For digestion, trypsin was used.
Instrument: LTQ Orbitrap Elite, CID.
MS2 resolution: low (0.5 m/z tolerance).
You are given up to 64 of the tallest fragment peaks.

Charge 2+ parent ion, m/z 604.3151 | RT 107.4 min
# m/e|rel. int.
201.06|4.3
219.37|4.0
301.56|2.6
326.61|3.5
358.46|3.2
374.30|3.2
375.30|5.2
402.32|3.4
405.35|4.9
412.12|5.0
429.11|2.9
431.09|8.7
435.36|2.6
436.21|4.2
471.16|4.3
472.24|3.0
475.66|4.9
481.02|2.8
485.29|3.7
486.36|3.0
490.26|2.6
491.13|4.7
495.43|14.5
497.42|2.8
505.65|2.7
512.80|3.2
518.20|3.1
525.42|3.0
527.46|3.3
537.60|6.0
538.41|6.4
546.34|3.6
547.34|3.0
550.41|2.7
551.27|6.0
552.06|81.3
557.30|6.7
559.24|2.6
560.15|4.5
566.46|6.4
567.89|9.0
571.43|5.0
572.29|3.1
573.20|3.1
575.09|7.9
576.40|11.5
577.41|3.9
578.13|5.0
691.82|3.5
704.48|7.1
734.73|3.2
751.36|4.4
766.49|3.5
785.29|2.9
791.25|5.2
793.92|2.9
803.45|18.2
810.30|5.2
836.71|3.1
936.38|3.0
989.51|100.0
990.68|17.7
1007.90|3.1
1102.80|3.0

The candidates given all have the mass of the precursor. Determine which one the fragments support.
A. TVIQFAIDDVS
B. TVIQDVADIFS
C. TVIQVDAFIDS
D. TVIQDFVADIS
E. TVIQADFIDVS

Candidate D.

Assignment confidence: 0.99
Explained peaks:
405.35: y(4)
557.30: b(5)
704.48: b(6)
803.45: b(7)
989.51: b(9)
495.43: y(9)-H2O++ or b(9)++
990.68: b(9) isotope